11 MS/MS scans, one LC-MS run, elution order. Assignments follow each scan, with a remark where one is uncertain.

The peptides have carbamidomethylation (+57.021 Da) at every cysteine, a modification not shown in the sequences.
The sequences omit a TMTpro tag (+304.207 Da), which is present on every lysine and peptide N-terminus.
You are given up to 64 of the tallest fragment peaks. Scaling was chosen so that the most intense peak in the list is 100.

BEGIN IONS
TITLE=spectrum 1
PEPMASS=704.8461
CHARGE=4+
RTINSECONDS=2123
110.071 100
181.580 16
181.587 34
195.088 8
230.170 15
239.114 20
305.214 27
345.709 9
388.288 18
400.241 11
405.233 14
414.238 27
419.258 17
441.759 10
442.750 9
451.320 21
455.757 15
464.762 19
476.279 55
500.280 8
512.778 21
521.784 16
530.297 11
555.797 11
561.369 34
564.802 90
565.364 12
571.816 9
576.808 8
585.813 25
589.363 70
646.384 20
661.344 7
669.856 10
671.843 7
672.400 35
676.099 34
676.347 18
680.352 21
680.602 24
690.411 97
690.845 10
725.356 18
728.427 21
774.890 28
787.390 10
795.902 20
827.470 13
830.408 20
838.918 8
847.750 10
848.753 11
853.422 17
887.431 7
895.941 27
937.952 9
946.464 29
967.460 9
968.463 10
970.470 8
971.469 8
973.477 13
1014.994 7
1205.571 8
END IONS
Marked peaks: 451.320 [y1] | 565.364 [y2] | 728.427 [y3] | 500.280 [y5²⁺] | 564.802 [y6²⁺] | 690.845 [y8²⁺] | 419.258 [b1] | 476.279 [b2] | 589.363 [b3] | 690.411 [b4] | 827.470 [b5] | 414.238 [b5²⁺] | 464.762 [b6²⁺] | 521.784 [b7²⁺] | 585.813 [b8²⁺] | 555.797 [y6-H2O²⁺] | 725.356 [y9-H3PO4²⁺] | 774.890 [y10-H3PO4²⁺] | 838.918 [y11-H3PO4²⁺] | 895.941 [y12-H3PO4²⁺] | 946.464 [y13-H3PO4²⁺] | 1014.994 [y14-H3PO4²⁺] | 672.400 [b4-H2O] | 405.233 [b5-H2O²⁺] | 455.757 [b6-H2O²⁺] | 512.778 [b7-H2O²⁺] | 576.808 [b8-H2O²⁺] | 669.856 [b10-H3PO4²⁺] | 795.902 [b12-H3PO4²⁺] | 561.369 [a3] | 680.352 [p-H3PO4⁴⁺] | 239.114 [internal-TH] | 110.071 [Imm-H] | 305.214 [cleaved tag] | 680.602 [p-H3PO4⁴⁺+i]
Best match: NGITHTNQVS[Phospho]HDERDYNK [near certain, 99%]
Elemental formula: C103[13C]14H185N32[15N]4O42P

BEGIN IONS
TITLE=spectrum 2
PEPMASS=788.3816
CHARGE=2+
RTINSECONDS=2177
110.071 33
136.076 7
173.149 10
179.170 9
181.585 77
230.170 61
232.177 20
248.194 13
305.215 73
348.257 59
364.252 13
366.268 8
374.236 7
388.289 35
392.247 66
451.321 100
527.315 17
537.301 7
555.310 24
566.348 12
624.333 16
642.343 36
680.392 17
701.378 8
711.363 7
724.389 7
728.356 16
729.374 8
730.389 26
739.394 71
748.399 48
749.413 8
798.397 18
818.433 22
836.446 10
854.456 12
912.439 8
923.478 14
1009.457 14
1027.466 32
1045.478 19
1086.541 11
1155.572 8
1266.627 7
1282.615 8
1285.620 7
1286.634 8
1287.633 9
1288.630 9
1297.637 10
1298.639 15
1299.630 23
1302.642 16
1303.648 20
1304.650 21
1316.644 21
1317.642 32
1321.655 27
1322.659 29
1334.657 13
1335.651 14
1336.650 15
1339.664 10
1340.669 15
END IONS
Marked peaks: 451.321 [y1] | 566.348 [y2] | 680.392 [y3] | 392.247 [b1] | 555.310 [b2] | 642.343 [b3] | 729.374 [b4] | 749.413 [y4-H3PO4] | 836.446 [y5-H3PO4] | 923.478 [y6-H3PO4] | 1086.541 [y7-H3PO4] | 537.301 [b2-H2O] | 624.333 [b3-H2O] | 711.363 [b4-H2O] | 798.397 [b5-H3PO4] | 912.439 [b6-H3PO4] | 1027.466 [b7-H3PO4] | 364.252 [a1] | 527.315 [a2] | 701.378 [a4] | 739.394 [p-H3PO4²⁺] | 136.076 [Imm-Y] | 305.215 [cleaved tag]
Best match: SYSSS[Phospho]NDK [near certain, 98%]
Elemental formula: C51[13C]14H105N12[15N]4O26P

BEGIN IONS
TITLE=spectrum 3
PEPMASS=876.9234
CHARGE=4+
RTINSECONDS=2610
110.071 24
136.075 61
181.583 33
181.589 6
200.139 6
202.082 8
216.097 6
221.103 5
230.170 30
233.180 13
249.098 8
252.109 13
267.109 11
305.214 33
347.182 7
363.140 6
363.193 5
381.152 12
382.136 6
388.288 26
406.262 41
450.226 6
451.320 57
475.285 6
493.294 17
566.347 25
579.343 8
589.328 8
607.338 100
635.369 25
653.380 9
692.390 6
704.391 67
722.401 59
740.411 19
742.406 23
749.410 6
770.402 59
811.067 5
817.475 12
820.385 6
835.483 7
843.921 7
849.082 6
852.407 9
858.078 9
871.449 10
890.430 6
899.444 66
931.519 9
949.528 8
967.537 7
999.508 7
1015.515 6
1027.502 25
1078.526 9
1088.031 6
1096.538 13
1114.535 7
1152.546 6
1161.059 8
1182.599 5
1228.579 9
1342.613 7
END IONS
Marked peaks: 451.320 [y1] | 566.347 [y2] | 653.380 [y3] | 820.385 [y4] | 406.262 [b1] | 493.294 [b2] | 607.338 [b3] | 770.402 [b4] | 899.444 [b5] | 1027.502 [b6] | 1114.535 [b7] | 1228.579 [b8] | 1342.613 [b9] | 1096.538 [b14²⁺] | 1161.059 [b15²⁺] | 858.078 [b17³⁺] | 635.369 [y3-H2O] | 722.401 [y4-H3PO4] | 835.483 [y5-H3PO4] | 949.528 [y6-H3PO4] | 475.285 [b2-H2O] | 589.328 [b3-H2O] | 1088.031 [b14-NH3²⁺] | 1152.546 [b15-NH3²⁺] | 579.343 [a3] | 742.406 [a4] | 871.449 [a5] | 999.508 [a6] | 202.082 [internal-SN] | 216.097 [internal-QS] | 249.098 [internal-EH-H2O] | 252.109 [internal-HN] | 267.109 [internal-EH] | 363.140 [internal-EHN-H2O] | 381.152 [internal-EHN] | 382.136 [internal-DEH] | 749.410 [internal-NSKD] | 110.071 [Imm-H] | 136.075 [Imm-Y] | 305.214 [cleaved tag]
Best match: TSNYEQSNNTNSKDEHNIS[Phospho]SDK [toss-up, 60%]; else TSNYEQSNNTNSKDEHNISS[Phospho]DK [long shot, 35%]

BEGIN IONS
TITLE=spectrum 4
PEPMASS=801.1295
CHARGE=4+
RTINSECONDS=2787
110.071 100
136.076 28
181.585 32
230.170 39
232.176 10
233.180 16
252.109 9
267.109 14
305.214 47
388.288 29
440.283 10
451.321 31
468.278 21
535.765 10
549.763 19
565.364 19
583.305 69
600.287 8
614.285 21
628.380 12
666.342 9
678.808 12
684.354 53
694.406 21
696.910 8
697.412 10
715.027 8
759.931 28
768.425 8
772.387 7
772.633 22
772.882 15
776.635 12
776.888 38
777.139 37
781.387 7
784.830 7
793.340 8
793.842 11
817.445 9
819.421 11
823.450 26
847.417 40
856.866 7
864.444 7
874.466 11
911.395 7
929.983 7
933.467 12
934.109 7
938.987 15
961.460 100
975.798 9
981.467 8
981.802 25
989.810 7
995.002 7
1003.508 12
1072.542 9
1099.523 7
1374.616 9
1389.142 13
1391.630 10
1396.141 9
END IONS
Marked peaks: 451.321 [y1] | 565.364 [y2] | 694.406 [y3] | 823.450 [y4] | 628.380 [y5²⁺] | 696.910 [y6²⁺] | 468.278 [b1] | 583.305 [b2] | 684.354 [b3] | 847.417 [b4] | 961.460 [b5] | 549.763 [b6²⁺] | 614.285 [b7²⁺] | 678.808 [b8²⁺] | 793.340 [b10²⁺] | 759.931 [y8-H3PO4²⁺] | 817.445 [y9-H3PO4²⁺] | 874.466 [y10-H3PO4²⁺] | 938.987 [y11-H3PO4²⁺] | 1003.508 [y12-H3PO4²⁺] | 666.342 [b3-H2O] | 784.830 [b10-NH3²⁺] | 440.283 [a1] | 819.421 [a4] | 933.467 [a5] | 776.635 [p-H3PO4⁴⁺] | 252.109 [internal-NH] | 267.109 [internal-HE] | 110.071 [Imm-H] | 136.076 [Imm-Y] | 305.214 [cleaved tag] | 697.412 [y6²⁺+i] | 776.888 [p-H3PO4⁴⁺+i] | 777.139 [p-H3PO4⁴⁺+2i] | 793.842 [b10²⁺+i]
Best match: YDTYNHEENDGS[Phospho]HKEENK [near certain, 99%]
Elemental formula: C115[13C]21H205N30[15N]6O50P

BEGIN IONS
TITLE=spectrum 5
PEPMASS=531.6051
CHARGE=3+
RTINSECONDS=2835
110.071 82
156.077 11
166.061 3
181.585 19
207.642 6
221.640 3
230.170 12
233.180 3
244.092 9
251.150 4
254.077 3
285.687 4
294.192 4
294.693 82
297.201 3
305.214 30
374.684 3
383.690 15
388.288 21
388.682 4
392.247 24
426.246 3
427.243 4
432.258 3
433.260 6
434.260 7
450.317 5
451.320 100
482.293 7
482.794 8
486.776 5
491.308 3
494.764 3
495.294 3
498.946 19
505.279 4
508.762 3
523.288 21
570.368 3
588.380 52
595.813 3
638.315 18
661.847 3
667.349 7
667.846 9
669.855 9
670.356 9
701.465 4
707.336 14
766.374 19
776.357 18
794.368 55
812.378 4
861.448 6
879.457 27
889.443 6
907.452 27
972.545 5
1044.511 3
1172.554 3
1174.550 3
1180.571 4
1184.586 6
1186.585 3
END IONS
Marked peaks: 451.320 [y1] | 588.380 [y2] | 294.693 [y2²⁺] | 701.465 [y3] | 392.247 [b1] | 523.288 [b2] | 638.315 [b3] | 570.368 [y2-H2O] | 972.545 [y6-H3PO4] | 486.776 [y6-H3PO4²⁺] | 505.279 [b2-H2O] | 707.336 [b4-H3PO4] | 794.368 [b5-H3PO4] | 907.452 [b6-H3PO4] | 1044.511 [b7-H3PO4] | 495.294 [a2] | 498.946 [p-H3PO4³⁺] | 251.150 [internal-IH] | 110.071 [Imm-H] | 305.214 [cleaved tag]
Best match: SMDS[Phospho]SIHK [very likely, 85%]; else SMDSS[Phospho]IHK [long shot, 10%]
Elemental formula: C52[13C]14H112N13[15N]4O23PS

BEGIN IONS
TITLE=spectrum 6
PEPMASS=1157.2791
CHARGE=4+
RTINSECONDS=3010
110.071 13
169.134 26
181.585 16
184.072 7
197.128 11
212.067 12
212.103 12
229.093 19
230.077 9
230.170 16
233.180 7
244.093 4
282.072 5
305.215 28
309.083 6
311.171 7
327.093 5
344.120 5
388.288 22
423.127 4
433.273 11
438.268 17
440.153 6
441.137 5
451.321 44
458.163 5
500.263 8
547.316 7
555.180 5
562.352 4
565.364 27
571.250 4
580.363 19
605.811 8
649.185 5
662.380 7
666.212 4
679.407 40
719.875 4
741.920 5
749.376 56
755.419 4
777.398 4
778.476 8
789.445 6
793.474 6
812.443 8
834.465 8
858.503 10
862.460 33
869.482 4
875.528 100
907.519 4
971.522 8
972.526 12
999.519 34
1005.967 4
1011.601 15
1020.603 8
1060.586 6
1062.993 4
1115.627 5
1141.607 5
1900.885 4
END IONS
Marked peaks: 451.321 [y1] | 565.364 [y2] | 679.407 [y3] | 778.476 [y4] | 875.528 [y5] | 438.268 [y5²⁺] | 433.273 [b1] | 547.316 [b2] | 749.376 [b4] | 862.460 [b5] | 999.519 [b6] | 500.263 [b6²⁺] | 605.811 [b8²⁺] | 662.380 [y3-NH3] | 858.503 [y5-NH3] | 834.465 [a5] | 971.522 [a6] | 169.134 [internal-PV-CO] | 197.128 [internal-PV] | 212.103 [internal-PN] | 229.093 [internal-NN] | 230.077 [internal-ND] | 244.093 [internal-NE] | 311.171 [internal-PVN] | 344.120 [internal-NND] | 458.163 [internal-NNDN] | 110.071 [Imm-H] | 305.215 [cleaved tag]
Best match: QNSDIHPNINNDNNDNNENNDNNENNDNNIPVNNK [very likely, 90%]
Elemental formula: C171[13C]14H287N59[15N]4O76

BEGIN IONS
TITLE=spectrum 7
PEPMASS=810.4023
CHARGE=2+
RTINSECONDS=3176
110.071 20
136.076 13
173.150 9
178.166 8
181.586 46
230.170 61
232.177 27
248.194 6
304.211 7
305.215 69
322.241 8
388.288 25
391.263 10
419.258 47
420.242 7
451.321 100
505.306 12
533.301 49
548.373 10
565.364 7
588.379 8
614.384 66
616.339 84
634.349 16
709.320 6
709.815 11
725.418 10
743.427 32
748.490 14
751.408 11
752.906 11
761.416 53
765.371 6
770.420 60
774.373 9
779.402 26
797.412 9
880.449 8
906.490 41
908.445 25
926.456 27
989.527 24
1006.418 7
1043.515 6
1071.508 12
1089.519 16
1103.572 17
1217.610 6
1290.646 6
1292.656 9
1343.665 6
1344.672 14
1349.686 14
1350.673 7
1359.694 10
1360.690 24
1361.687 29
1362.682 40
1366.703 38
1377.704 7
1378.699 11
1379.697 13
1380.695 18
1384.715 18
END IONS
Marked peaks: 451.321 [y1] | 614.384 [y2] | 743.427 [y3] | 906.490 [y4] | 419.258 [b1] | 533.301 [b2] | 1006.418 [b5] | 725.418 [y3-H2O] | 989.527 [y5-H3PO4] | 1103.572 [y6-H3PO4] | 616.339 [b3-H3PO4] | 779.402 [b4-H3PO4] | 908.445 [b5-H3PO4] | 1071.508 [b6-H3PO4] | 391.263 [a1] | 505.306 [a2] | 761.416 [p-H3PO4²⁺] | 136.076 [Imm-Y] | 305.215 [cleaved tag]
Best match: NNT[Phospho]YEYK [near certain, 99%]
Elemental formula: C57[13C]14H109N12[15N]4O24P

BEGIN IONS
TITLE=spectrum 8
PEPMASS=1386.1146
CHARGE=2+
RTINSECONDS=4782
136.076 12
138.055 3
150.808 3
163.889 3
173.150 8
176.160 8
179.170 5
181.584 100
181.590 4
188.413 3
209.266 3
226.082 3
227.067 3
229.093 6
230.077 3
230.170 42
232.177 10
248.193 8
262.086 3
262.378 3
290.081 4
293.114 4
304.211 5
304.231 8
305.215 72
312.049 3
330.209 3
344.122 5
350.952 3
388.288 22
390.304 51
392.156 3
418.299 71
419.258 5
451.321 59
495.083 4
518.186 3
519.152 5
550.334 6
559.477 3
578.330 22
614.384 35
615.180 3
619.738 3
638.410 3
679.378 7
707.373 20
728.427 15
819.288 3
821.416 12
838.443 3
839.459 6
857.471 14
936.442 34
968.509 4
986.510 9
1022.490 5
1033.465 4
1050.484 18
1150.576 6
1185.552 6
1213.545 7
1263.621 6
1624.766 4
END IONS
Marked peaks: 451.321 [y1] | 614.384 [y2] | 728.427 [y3] | 857.471 [y4] | 986.510 [y5] | 1263.621 [y7] | 418.299 [b1] | 578.330 [b2] | 707.373 [b3] | 821.416 [b4] | 936.442 [b5] | 1050.484 [b6] | 1213.545 [b7] | 839.459 [y4-H2O] | 968.509 [y5-H2O] | 1033.465 [b6-NH3] | 390.304 [a1] | 550.334 [a2] | 679.378 [a3] | 1022.490 [a6] | 1185.552 [a7] | 229.093 [internal-NN] | 230.077 [internal-ND] | 262.086 [internal-CE-CO] | 290.081 [internal-CE] | 293.114 [internal-YE] | 344.122 [internal-NDN] | 392.156 [internal-NNY] | 519.152 [internal-CEND] | 136.076 [Imm-Y] | 305.215 [cleaved tag]
Best match: ICENDNYT[Phospho]NNYEENYK [very likely, 95%]
Elemental formula: C103[13C]14H174N25[15N]4O44PS

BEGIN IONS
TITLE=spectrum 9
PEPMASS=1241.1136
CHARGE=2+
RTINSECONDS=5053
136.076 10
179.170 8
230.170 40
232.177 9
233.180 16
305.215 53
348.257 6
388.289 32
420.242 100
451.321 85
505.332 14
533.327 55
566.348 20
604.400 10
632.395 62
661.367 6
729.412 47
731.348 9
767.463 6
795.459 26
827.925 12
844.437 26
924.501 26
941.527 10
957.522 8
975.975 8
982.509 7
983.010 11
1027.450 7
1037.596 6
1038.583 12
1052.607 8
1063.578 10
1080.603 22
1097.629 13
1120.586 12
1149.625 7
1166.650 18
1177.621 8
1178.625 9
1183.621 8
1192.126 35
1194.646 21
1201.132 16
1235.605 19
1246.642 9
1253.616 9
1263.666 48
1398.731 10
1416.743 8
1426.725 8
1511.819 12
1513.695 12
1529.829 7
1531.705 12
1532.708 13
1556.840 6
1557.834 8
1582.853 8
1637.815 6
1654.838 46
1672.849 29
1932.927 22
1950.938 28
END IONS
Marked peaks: 451.321 [y1] | 566.348 [y2] | 729.412 [y3] | 844.437 [y4] | 957.522 [y5] | 1120.586 [y6] | 420.242 [b1] | 533.327 [b2] | 632.395 [b3] | 795.459 [b4] | 924.501 [b5] | 1080.603 [b6] | 1194.646 [b7] | 982.509 [y13-H3PO4²⁺] | 1063.578 [b6-NH3] | 1177.621 [b7-NH3] | 1263.666 [b8-H3PO4] | 1426.725 [b9-H3PO4] | 1654.838 [b11-H3PO4] | 827.925 [b11-H3PO4²⁺] | 1932.927 [b13-H3PO4] | 505.332 [a2] | 604.400 [a3] | 767.463 [a4] | 1052.607 [a6] | 1166.650 [a7] | 1192.126 [p-H3PO4²⁺] | 136.076 [Imm-Y] | 305.215 [cleaved tag] | 983.010 [y13-H3PO4²⁺+i] | 1178.625 [b7-NH3+i]
Best match: DIVYERNS[Phospho]YIDYDK [near certain, 99%]
Elemental formula: C96[13C]14H168N21[15N]4O37P

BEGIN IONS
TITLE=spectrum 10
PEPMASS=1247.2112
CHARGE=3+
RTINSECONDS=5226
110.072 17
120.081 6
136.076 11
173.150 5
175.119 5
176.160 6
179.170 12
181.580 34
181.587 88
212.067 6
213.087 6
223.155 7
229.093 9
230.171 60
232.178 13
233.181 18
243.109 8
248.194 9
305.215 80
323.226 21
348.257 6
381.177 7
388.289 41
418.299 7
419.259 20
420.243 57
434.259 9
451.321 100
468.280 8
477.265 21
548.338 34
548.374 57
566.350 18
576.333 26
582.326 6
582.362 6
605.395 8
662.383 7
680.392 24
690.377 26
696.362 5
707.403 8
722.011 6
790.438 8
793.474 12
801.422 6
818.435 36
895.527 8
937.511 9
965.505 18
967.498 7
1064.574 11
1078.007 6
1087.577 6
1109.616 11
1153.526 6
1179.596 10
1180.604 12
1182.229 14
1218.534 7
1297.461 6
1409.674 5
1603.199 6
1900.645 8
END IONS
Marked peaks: 451.321 [y1] | 566.350 [y2] | 680.392 [y3] | 793.474 [y4] | 1109.616 [y7] | 420.243 [b1] | 477.265 [b2] | 576.333 [b3] | 690.377 [b4] | 818.435 [b5] | 965.505 [b6] | 1064.574 [b7] | 1179.596 [b8] | 662.383 [y3-H2O] | 548.338 [a3] | 790.438 [a5] | 937.511 [a6] | 120.081 [Imm-F] | 305.215 [cleaved tag] | 1180.604 [b8+i]
Best match: DGVNQFVDES[Phospho]TNEEERDS[Phospho]DNTTLNDK [toss-up, 40%]; else DGVNQFVDES[Phospho]T[Phospho]NEEERDSDNTTLNDK [toss-up, 40%]; else DGVNQFVDEST[Phospho]NEEERDS[Phospho]DNTTLNDK [long shot, 15%]

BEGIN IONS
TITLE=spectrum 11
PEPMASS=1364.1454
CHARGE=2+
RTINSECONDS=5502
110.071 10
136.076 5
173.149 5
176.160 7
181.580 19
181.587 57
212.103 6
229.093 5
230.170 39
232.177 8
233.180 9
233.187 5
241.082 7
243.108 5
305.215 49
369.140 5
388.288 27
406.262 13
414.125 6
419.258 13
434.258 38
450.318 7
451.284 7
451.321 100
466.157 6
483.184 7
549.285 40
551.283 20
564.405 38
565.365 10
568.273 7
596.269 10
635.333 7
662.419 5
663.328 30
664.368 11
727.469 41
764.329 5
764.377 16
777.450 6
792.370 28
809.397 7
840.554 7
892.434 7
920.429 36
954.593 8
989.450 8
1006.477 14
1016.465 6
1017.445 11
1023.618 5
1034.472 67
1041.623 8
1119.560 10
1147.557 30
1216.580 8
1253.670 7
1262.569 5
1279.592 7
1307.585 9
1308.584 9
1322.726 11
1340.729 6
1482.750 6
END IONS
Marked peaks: 451.321 [y1] | 564.405 [y2] | 727.469 [y3] | 840.554 [y4] | 954.593 [y5] | 1041.623 [y6] | 434.258 [b1] | 549.285 [b2] | 663.328 [b3] | 792.370 [b4] | 920.429 [b5] | 1034.472 [b6] | 1147.557 [b7] | 1307.585 [b8] | 1023.618 [y6-H2O] | 1322.726 [y9-H3PO4] | 1482.750 [y10-H3PO4] | 1016.465 [b6-H2O] | 1017.445 [b6-NH3] | 406.262 [a1] | 635.333 [a3] | 764.377 [a4] | 892.434 [a5] | 1006.477 [a6] | 1119.560 [a7] | 1279.592 [a8] | 243.108 [internal-QN] | 136.076 [Imm-Y] | 305.215 [cleaved tag] | 1308.584 [b8+i]
Best match: EDNEQNICPS[Phospho]DSNIYLK [toss-up, 60%]; else EDNEQNICPSDS[Phospho]NIYLK [long shot, 35%]

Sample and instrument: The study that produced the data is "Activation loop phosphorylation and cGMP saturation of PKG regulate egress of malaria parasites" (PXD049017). The sample comes from Plasmodium falciparum 3D7. Saponin-lysed schizonts, urea extraction, LysC/trypsin digestion, TMTpro 18-plex labelling, SMOAC (TiO2 and Fe-NTA) phosphopeptide enrichment, high-pH reversed-phase fractionation; nanoLC on 50 cm EASY-Spray column, Orbitrap DDA with HCD MS2 and SPS MS3. Experimental condition: strain: 3D7; material: schizonts; treatment: compound 2 for 2 h then washout for 15 min; extract: phosphopeptides (SMOAC TiO2 and Fe-NTA), high pH reversed-phase fraction; tmt mix: PKG-GFP control, pkg T695A and pkg T695E lines (rapamycin treated), 3 biological x 2 technical replicates; fraction: 4. Peptides were produced with trypsin as the protease. The mass spectrometer used was Orbitrap Eclipse, with HCD as the fragmentation method.